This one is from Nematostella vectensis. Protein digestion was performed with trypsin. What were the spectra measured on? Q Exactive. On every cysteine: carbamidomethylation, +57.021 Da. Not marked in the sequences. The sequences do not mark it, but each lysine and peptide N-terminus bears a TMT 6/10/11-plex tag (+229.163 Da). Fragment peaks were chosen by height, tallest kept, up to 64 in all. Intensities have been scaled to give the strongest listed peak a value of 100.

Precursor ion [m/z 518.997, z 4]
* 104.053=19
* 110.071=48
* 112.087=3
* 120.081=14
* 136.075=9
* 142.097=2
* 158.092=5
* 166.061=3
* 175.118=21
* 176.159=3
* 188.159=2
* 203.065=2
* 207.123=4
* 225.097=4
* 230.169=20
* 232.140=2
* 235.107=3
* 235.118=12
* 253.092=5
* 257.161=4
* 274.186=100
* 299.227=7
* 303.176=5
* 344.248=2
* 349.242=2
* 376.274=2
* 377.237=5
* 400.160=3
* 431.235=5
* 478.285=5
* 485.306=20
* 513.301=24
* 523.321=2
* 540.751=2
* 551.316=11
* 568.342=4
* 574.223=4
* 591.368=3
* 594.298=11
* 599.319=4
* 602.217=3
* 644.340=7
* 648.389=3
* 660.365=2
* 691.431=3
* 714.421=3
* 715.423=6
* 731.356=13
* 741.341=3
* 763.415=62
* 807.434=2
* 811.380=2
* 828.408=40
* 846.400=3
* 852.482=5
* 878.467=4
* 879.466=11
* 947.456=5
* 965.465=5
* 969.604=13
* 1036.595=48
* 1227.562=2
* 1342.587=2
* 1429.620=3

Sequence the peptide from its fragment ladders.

The 4+ precursor ion, m/z 518.997, has neutral mass 2071.959 Da.

Here is the y series, read from the C-terminus and starting from water plus a proton (19.018):
y1 175.118: +156.100 = R
y2 232.140: +57.022 = G
y3 303.176: +71.036 = A
y4 431.235: +128.059 = Q
y5 594.298: +163.063 = Y
y6 731.356: +137.058 = H
y7 828.408: +97.052 = P
y8 965.465: +137.057 = H
y10 1227.562: +262.097 = perhaps D + F, or M + M (order unknown)
y12 1429.620: +202.058 = perhaps A + M, or D + S (order unknown)
Last y ion to MH+: 643.35 = a gap of unknown composition

b ions read from the N-terminal end; the starting point is a proton (1.007):
b2 513.301: +512.294 = perhaps P + W, after taking off the terminal +229.16 (order unknown)
b3 644.340: +131.039 = M
b5 846.400: +202.060 = perhaps A + M, or D + S (order unknown)

Putting the steps together: {512.294}M{202.060}{262.097}HPHYQAGR. This is not a full sequence.

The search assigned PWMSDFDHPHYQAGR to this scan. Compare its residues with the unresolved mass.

(tmt)-PW accounts for the 512.294 gap (calc. 512.295).
SD accounts for the 202.060 gap (calc. 202.059).
FD accounts for the 262.097 gap (calc. 262.095).
Whole peptide: calculated 2071.953 Da, measured 2071.959.

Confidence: secure, 99%
Peak assignments:
* 175.12 = y1
* 232.14 = y2
* 303.18 = y3
* 431.24 = y4
* 594.30 = y5
* 731.36 = y6
* 828.41 = y7
* 965.47 = y8
* 540.75 = y9 2+
* 1227.56 = y10
* 1429.62 = y12
* 513.30 = b2
* 644.34 = b3
* 846.40 = b5
* 158.09 = y1-NH3
* 811.38 = y7-NH3
* 299.23 = a1
* 485.31 = a2
* 203.07 = int. SD
* 207.12 = int. HP-CO
* 225.10 = int. DH-CO
* 235.12 = int. HP
* 253.09 = int. DH
* 400.16 = int. FDH
* 104.05 = Imm-M
* 110.07 = Imm-H
* 112.09 = Imm-R-NH3
* 120.08 = Imm-F
* 136.08 = Imm-Y
* 230.17 = tag ion